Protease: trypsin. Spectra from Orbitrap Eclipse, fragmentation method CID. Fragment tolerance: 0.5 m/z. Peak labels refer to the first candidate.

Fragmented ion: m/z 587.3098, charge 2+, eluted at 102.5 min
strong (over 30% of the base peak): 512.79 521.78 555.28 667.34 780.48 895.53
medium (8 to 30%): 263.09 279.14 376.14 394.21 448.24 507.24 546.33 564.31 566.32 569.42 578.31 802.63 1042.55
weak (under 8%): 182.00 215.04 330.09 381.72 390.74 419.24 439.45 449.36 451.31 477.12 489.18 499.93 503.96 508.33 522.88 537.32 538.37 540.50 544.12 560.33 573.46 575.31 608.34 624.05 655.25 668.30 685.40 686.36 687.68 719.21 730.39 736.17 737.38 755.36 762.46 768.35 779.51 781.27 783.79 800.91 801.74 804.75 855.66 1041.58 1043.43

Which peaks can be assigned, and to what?
b4+: 780.48
b3+: 667.34
b5+: 895.53
y3+: 394.21
prec-H2O++: 578.31
y3-H2O+: 376.14
b2+: 566.32
b6+: 1042.55
y2+: 279.14
y4+: 507.24
b1+: 419.24
y4-H2O+: 489.18
y5+: 608.34
y6+: 755.36
y6-H2O+: 737.38
b4-H2O+: 762.46
b3+ iso1: 668.30
b6+ iso1: 1043.43
y4+ iso1: 508.33

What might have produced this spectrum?
[+304.2071]-NFTLDM[+15.9949]I
ID confidence: confident

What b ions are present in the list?
b1, b2, b3, b4, b5 and b6.

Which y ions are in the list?
y2, y3, y4, y5 and y6.